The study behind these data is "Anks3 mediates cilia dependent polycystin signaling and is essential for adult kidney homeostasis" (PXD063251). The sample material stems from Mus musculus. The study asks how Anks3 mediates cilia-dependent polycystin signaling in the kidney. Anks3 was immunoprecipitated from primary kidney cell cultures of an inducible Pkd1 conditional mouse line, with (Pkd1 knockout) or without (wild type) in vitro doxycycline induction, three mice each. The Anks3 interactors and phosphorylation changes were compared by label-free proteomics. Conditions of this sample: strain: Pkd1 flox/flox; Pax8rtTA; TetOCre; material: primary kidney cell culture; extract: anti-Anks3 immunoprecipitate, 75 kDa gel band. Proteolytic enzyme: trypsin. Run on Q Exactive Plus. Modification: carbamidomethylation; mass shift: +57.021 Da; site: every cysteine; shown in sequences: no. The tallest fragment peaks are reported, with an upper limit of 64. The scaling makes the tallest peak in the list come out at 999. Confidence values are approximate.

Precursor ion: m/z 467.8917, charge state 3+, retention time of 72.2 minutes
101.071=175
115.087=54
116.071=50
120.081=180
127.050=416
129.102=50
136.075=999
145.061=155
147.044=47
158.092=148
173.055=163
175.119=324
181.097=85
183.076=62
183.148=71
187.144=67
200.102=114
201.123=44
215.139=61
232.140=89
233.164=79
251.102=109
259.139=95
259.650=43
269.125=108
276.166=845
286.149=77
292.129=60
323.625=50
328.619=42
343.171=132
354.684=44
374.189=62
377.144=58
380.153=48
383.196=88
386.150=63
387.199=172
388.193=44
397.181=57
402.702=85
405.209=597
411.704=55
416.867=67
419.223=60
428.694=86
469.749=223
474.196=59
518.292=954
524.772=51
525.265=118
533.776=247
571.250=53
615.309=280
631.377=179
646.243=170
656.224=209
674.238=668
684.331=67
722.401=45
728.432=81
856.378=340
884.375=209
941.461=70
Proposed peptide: unidentified